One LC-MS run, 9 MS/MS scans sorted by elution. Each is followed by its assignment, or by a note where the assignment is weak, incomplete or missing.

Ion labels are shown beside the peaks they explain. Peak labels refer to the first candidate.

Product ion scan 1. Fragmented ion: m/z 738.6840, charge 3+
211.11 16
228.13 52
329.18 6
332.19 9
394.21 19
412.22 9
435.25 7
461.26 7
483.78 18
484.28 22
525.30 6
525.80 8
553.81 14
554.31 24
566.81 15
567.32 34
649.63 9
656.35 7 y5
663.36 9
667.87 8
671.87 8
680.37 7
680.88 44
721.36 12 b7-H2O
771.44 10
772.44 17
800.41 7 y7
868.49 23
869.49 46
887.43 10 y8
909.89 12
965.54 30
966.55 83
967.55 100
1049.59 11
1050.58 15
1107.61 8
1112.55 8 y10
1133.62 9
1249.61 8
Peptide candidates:
1. LSPQGQQPVS(+79.97)PQSGSPQQQR, 35%
2. LS(+79.97)PQGQQPVSPQSGSPQQQR, 25%
3. other, 40%
Positional isomers that this scan does not fully resolve.
Precursor neutral mass: 2213.030 Da

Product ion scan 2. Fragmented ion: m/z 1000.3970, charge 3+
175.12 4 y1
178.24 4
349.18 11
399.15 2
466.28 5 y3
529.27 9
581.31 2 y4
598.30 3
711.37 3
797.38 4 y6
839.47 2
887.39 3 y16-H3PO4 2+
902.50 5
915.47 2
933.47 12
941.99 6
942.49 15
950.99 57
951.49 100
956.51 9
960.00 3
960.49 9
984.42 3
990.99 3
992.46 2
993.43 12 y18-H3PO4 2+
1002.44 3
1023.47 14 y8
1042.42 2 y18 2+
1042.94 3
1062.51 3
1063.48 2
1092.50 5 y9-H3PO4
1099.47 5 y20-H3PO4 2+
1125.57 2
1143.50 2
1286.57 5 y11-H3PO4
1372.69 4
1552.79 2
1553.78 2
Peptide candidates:
1. GLNGC(+57.02)DSPDPDADDSVGHS(+79.97)PESEDKYR, 90%
Bond coverage: 6 of 26
Organism: Mus musculus
Precursor neutral mass: 2998.169 Da
Order not shown by the fragments: G1-D9, P10-S19, P20-E21, S22-E23, K25-Y26

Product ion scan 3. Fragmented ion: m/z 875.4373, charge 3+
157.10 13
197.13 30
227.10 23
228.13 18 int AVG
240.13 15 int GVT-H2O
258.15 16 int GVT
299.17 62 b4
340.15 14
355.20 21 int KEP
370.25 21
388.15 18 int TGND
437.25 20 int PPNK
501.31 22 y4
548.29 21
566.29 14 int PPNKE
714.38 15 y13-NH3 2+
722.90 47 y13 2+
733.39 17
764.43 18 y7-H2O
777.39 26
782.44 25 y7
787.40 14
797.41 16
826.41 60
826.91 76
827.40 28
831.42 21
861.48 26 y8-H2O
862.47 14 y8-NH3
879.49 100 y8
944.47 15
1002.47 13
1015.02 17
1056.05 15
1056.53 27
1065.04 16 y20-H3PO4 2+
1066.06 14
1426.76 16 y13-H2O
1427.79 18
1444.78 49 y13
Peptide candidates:
1. AAVGVTGNDITT(+79.97)PPNKEPPPSPEKK, 60%
2. AAVGVT(+79.97)GNDITTPPNKEPPPSPEKK, 20%
3. AAVGVTGNDIT(+79.97)TPPNKEPPPSPEKK, 10%
Positional isomers that this scan does not fully resolve.
Organism: Mus musculus
Precursor neutral mass: 2623.290 Da

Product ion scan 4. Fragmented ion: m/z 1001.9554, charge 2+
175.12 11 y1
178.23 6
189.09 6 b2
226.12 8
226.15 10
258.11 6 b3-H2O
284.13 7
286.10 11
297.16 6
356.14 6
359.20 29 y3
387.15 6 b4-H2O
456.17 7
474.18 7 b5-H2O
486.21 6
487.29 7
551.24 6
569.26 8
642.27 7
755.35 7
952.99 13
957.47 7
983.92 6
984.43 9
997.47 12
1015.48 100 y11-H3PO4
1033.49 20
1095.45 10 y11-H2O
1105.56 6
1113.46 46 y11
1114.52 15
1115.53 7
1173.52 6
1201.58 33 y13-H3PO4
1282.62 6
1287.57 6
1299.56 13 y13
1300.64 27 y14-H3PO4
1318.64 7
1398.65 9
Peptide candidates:
1. TSSESIVSVPASSTSGS(+79.97)PSR, 55%
2. TSSESIVSVPASS(+79.97)TSGSPSR, 10%
3. TSSESIVSVPASSTS(+79.97)GSPSR, 10%
4. TSSESIVSVPAS(+79.97)STSGSPSR, 5%
5. other, 20%
Positional isomers that this scan does not fully resolve.
Organism: Mus musculus
Precursor neutral mass: 2001.896 Da

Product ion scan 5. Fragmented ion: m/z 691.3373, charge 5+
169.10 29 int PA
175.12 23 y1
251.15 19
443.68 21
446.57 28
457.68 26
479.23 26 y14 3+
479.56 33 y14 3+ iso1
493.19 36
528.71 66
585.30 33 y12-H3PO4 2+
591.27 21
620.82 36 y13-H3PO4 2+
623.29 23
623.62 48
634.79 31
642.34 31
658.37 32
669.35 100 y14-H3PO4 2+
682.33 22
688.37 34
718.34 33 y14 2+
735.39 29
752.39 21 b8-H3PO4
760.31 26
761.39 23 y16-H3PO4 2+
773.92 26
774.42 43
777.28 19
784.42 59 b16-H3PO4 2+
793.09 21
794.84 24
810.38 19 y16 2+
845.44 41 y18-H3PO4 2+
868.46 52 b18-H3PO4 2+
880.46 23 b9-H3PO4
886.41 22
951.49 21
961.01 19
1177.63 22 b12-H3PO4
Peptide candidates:
1. ASRPLSAS(+79.97)QPSLPHGVPAPSPAASARPASSST(+79.97)PR, 10%
2. ASRPLS(+79.97)ASQPSLPHGVPAPSPAASARPASSST(+79.97)PR, 5%
3. AS(+79.97)RPLSASQPSLPHGVPAPSPAASARPASSST(+79.97)PR, 5%
4. ASRPLSAS(+79.97)QPSLPHGVPAPSPAASARPASSS(+79.97)TPR, 5%
5. other, 75%
Positional isomers that this scan does not fully resolve.
Precursor neutral mass: 3451.650 Da

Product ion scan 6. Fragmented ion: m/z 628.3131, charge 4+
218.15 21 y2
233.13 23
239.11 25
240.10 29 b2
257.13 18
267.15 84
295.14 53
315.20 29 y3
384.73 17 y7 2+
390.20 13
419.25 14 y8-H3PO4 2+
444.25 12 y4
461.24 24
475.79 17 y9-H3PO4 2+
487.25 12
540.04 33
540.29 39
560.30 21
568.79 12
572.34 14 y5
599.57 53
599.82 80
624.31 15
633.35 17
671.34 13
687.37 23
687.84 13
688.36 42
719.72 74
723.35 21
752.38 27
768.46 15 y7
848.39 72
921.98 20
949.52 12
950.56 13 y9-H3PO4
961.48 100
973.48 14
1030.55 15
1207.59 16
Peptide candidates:
1. (-17.03)-QQPYQM(+15.99)RPSLYALS(+79.97)PVKEPAK, 90%
Bond coverage: 6 of 20
Organism: Mus musculus
Precursor neutral mass: 2509.223 Da
Order not shown by the fragments: Q1-Q2, P3-S14, P15-V16, A20-K21

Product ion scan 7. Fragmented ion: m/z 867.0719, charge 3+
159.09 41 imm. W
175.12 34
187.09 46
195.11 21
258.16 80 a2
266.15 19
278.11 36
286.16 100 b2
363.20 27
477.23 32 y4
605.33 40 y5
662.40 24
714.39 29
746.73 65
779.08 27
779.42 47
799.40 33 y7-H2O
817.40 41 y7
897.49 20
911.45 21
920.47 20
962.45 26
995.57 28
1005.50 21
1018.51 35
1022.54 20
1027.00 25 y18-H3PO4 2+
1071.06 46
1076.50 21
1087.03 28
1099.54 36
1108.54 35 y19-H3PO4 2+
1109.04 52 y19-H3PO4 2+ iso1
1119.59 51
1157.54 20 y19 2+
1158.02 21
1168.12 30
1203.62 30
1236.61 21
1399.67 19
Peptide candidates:
1. VWYNVENWRPAVTS(+79.97)PDKNSEK, 85%
2. other, 15%
Bond coverage: 4 of 20
Organism: Mus musculus
Precursor neutral mass: 2598.194 Da
Order not shown by the fragments: V1-W2, Y3-S14, P15-D16, N18-K21

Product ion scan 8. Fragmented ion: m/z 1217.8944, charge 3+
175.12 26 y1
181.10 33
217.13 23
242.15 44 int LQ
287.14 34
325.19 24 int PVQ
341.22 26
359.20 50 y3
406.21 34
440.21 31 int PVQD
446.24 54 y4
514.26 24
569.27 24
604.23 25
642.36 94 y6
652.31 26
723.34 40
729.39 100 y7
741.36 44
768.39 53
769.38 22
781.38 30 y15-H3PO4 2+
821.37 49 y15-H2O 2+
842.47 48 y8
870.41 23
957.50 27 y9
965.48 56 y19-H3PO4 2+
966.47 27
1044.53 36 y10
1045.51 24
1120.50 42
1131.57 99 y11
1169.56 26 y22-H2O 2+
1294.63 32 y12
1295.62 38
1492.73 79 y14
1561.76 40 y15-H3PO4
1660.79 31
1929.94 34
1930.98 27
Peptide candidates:
1. SS(+79.97)PGLYTAPVQDSLQPTAVS(+79.97)PTYSSDISPVSPSR, 40%
2. SSPGLYT(+79.97)APVQDSLQPTAVS(+79.97)PTYSSDISPVSPSR, 30%
3. SSPGLYTAPVQDS(+79.97)LQPTAVS(+79.97)PTYSSDISPVSPSR, 10%
4. S(+79.97)SPGLYTAPVQDSLQPTAVS(+79.97)PTYSSDISPVSPSR, 5%
5. other, 15%
Positional isomers that this scan does not fully resolve.
Organism: Mus musculus
Precursor neutral mass: 3650.661 Da

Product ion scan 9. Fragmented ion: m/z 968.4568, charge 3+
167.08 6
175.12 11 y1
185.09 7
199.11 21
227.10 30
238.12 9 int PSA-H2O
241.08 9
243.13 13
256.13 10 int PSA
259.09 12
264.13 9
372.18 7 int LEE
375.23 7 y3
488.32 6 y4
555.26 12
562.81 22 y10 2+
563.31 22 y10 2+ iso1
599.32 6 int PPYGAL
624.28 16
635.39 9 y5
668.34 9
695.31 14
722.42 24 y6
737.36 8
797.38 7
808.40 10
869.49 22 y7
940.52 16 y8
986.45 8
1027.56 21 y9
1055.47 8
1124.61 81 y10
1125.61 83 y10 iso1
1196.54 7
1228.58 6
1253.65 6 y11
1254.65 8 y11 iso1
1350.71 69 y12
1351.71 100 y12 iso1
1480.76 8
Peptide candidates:
1. ASS(+79.97)PPYGALEEELEPEPSAFSFLSLR, 55%
2. AS(+79.97)SPPYGALEEELEPEPSAFSFLSLR, 20%
3. ASSPPY(+79.97)GALEEELEPEPSAFSFLSLR, 15%
Positional isomers that this scan does not fully resolve.
Organism: Mus musculus
Precursor neutral mass: 2902.349 Da

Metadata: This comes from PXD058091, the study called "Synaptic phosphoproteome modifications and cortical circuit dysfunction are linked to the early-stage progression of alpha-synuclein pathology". Sample from Mus musculus. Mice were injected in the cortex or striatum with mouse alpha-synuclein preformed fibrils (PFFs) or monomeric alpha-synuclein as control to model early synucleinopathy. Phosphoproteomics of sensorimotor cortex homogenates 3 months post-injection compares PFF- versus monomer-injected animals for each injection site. Sample details: strain: C57; material: sensorimotor cortex homogenate; treatment: monomeric alpha-synuclein (control); time: 3 months post-injection; extract: phosphopeptide enrichment (PolyMAC). enzyme=trypsin. Instrument: Orbitrap Fusion Lumos; fragmentation: HCD.